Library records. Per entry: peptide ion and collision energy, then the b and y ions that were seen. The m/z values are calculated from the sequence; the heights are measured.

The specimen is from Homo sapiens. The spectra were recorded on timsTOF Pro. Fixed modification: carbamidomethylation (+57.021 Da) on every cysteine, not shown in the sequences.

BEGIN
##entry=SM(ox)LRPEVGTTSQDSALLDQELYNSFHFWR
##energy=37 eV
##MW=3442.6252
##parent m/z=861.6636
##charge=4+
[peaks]
- 494.250:100% <b_9^2>
- 1071.008:98% <y_17^2>
- 635.312:77% <y_9^2>
- 987.493:74% <b_9>
- 993.469:72% <y_7>
- 934.460:70% <y_14^2>
- 969.979:69% <y_15^2>
- 753.349:68% <b_14^2>
- 792.394:64% <y_5>
- 730.355:62% <b_6>
- 1013.495:61% <y_16^2>
- 829.424:56% <b_7>
- 1283.110:55% <b_23^2>
- 1269.616:54% <y_9>
- 504.260:53% <b_4>
- 879.426:52% <y_6>
- 1088.541:52% <b_10>
- 877.918:50% <y_13^2>
- 1156.532:46% <y_8>
- 959.465:44% <b_18^2>
- 886.445:25% <b_8>
- 645.326:23% <y_4>
END

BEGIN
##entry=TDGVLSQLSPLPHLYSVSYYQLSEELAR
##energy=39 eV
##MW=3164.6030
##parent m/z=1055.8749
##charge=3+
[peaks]
- 617.325:100% <y_5>
- 1176.597:94% <y_20^2>
- 554.785:82% <y_9^2>
- 1358.659:73% <y_11>
- 901.463:63% <b_9>
- 1133.081:60% <y_19^2>
- 573.288:53% <b_6>
- 1175.092:53% <b_21^2>
- 1397.227:47% <y_24^2>
- 704.357:31% <y_6>
END

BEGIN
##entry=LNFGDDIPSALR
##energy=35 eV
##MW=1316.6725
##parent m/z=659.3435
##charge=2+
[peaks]
- 543.325:100% <y_5>
- 771.436:70% <y_7>
- 446.272:46% <y_4>
- 1090.553:43% <y_10>
- 656.409:39% <y_6>
- 375.203:34% <b_3>
- 886.463:29% <y_8>
- 943.484:23% <y_9>
- 1204.596:22% <y_11>
- 662.278:17% <b_6>
END

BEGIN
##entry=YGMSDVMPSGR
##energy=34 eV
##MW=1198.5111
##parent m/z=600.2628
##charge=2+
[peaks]
- 848.393:100% <y_8>
- 416.225:97% <y_4>
- 547.266:80% <y_5>
- 646.334:71% <y_6>
- 761.361:71% <y_7>
- 319.172:60% <y_3>
- 1036.455:57% <y_10>
- 979.434:47% <y_9>
- 653.260:44% <b_6>
- 352.133:38% <b_3>
END

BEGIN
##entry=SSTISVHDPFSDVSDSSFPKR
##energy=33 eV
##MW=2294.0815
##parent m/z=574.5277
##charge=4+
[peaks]
- 612.796:100% <y_11^2>
- 637.288:93% <b_12^2>
- 547.335:78% <y_4>
- 634.367:75% <y_5>
- 721.399:70% <y_6>
- 734.857:69% <y_13^2>
- 400.267:55% <y_3>
- 836.426:55% <y_7>
- 923.458:54% <y_8>
- 1468.707:48% <y_13>
- 1224.585:41% <y_11>
- 579.775:9% <b_11^2>
END

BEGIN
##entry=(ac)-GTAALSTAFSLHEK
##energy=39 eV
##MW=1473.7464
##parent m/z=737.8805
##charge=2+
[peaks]
- 201.087:100% <b_2>
- 276.155:59% <y_2>
- 1199.605:54% <b_12>
- 715.362:52% <b_8>
- 272.124:51% <b_3>
- 1274.674:48% <y_12>
- 1203.637:42% <y_11>
- 1328.648:13% <b_13>
END

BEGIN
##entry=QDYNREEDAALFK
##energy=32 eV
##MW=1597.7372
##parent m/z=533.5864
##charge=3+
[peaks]
- 539.780:100% <y_9^2>
- 521.199:94% <b_4>
- 561.228:79% <b_9^2>
- 596.801:62% <y_10^2>
- 678.333:58% <y_11^2>
- 664.366:51% <y_6>
- 294.181:47% <y_2>
- 407.265:44% <y_3>
- 478.302:38% <y_4>
- 549.340:38% <y_5>
- 793.409:36% <y_7>
- 935.385:14% <b_7>
END

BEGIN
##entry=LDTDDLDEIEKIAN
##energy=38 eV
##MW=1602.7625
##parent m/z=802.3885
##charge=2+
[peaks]
- 931.473:100% <y_8>
- 574.320:87% <y_5>
- 560.220:84% <b_5>
- 687.404:70% <y_6>
- 816.446:57% <y_7>
- 788.331:47% <b_7>
- 445.277:45% <y_4>
- 1044.557:29% <y_9>
- 917.373:26% <b_8>
- 1159.500:25% <b_10>
- 445.193:24% <b_4>
- 673.304:24% <b_6>
- 229.118:19% <b_2>
- 1159.584:17% <y_10>
- 330.166:16% <b_3>
- 317.182:15% <y_3>
- 1400.679:15% <b_12>
- 1030.458:15% <b_9>
- 1287.595:14% <b_11>
- 1274.611:13% <y_11>
- 1490.686:9% <y_13>
- 1471.716:6% <b_13>
- 1375.659:2% <y_12>
END

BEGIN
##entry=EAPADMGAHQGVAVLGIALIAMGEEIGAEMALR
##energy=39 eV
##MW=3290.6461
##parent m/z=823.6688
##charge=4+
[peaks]
- 752.864:100% <b_16^2>
- 667.812:93% <b_14^2>
- 1065.442:66% <b_11>
- 619.323:61% <y_5>
- 747.382:55% <y_7>
- 860.466:51% <y_8>
END

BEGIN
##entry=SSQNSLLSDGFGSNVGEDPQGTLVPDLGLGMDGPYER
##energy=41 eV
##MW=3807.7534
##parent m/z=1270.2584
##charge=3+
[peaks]
- 710.332:100% <y_13^2>
- 895.443:81% <y_17^2>
- 1130.034:50% <y_21^2>
- 1136.522:46% <b_11>
- 866.932:45% <y_16^2>
- 1037.472:45% <y_9>
- 1065.512:45% <y_20^2>
- 621.299:42% <y_5>
- 1419.657:41% <y_13>
- 504.205:40% <b_5>
- 1208.078:40% <y_23^2>
- 817.405:38% <b_8>
- 1337.127:36% <y_26^2>
- 924.388:35% <y_8>
- 816.409:34% <y_15^2>
- 759.867:34% <y_14^2>
- 1007.999:33% <y_19^2>
- 736.326:31% <y_6>
- 1094.494:31% <y_10>
- 1158.544:29% <y_22^2>
- 867.367:29% <y_7>
- 932.432:25% <b_9>
- 1280.575:25% <b_13>
- 467.225:25% <y_3>
- 730.373:23% <b_7>
- 989.453:23% <b_10>
- 1631.810:21% <y_15>
- 617.289:20% <b_6>
- 1518.726:15% <y_14>
- 1265.100:11% <y_24^2>
- 1394.618:10% <b_14>
- 564.278:8% <y_4>
END

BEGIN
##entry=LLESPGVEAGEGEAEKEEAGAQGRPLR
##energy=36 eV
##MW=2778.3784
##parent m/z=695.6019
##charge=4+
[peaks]
- 1042.504:100% <y_20^2>
- 656.360:96% <y_12^2>
- 756.400:91% <y_14^2>
- 977.982:89% <y_19^2>
- 942.464:87% <y_18^2>
- 854.495:82% <y_8>
- 1120.549:72% <y_22^2>
- 356.218:60% <b_3>
- 443.250:48% <b_4>
- 463.270:10% <y_9^2>
END

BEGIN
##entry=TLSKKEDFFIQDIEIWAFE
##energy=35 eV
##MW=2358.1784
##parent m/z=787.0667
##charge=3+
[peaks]
- 726.872:100% <b_12^2>
- 997.517:81% <b_16^2>
- 949.499:57% <b_8>
- 1033.036:56% <b_17^2>
- 1096.567:51% <b_9>
- 965.467:48% <y_15^2>
- 1209.651:47% <b_10>
- 904.477:44% <b_15^2>
- 552.245:42% <y_4>
- 847.935:40% <b_14^2>
- 366.166:38% <y_3>
- 558.361:37% <b_5>
- 295.129:36% <y_2>
- 802.430:20% <b_7>
- 783.414:15% <b_13^2>
- 1129.573:15% <y_18^2>
- 1022.483:6% <y_8>
END